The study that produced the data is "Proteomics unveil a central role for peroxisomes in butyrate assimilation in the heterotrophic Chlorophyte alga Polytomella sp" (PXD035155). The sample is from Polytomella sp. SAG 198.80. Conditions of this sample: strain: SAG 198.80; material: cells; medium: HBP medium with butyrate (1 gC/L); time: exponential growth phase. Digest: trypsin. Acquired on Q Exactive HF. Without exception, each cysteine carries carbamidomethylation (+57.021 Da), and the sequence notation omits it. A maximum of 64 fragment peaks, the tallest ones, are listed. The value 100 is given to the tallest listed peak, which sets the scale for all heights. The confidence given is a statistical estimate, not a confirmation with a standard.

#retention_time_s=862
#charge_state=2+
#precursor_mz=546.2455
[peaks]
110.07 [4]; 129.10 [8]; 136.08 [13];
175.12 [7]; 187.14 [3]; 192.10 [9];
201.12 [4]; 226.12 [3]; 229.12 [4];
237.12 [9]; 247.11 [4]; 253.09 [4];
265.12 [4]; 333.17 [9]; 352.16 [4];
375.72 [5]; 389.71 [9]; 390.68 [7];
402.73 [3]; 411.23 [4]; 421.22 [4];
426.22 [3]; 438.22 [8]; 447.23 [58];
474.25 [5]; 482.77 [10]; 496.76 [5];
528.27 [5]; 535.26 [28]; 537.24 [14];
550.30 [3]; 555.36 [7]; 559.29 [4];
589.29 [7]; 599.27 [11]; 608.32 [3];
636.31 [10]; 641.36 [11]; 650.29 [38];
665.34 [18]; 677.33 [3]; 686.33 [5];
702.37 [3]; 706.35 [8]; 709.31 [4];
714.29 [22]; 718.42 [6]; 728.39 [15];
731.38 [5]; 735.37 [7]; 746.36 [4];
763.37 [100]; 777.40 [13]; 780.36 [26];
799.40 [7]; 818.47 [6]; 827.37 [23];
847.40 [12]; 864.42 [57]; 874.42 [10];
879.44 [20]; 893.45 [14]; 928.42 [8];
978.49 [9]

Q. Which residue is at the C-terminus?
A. Arginine, R.

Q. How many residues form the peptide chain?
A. 8 residues long.

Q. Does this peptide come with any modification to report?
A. Yes: oxidation on M7.

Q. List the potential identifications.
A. YTLDNYM[Oxidation]R
Match confidence: near certain
Runners-up: none

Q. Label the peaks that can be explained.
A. y6-CH4SO+ = 763.37 | y7-CH4SO+ = 864.42 | y5-CH4SO+ = 650.29 | y4-CH4SO+ = 535.26 | y6+ = 827.37 | y5+ = 714.29 | parent-H2O++ = 537.24 | immonium Y = 136.08 | y4+ = 599.27 | a2+ = 237.12 | y7+ = 928.42 | y1+ = 175.12 | y3-CH4SO+ = 421.22 | b2-H2O+ = 247.11 | b2+ = 265.12

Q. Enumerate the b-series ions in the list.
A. b2.

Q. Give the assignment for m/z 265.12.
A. What appears at m/z 265.12 is b2+, namely the first 2 residues (YT), charge 1+.

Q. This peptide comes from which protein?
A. Farnesyl diphosphate synthase (PPAR00522_LOCUS9153, A0A7S0UVJ1, Polytomella parva), residues 189 to 196.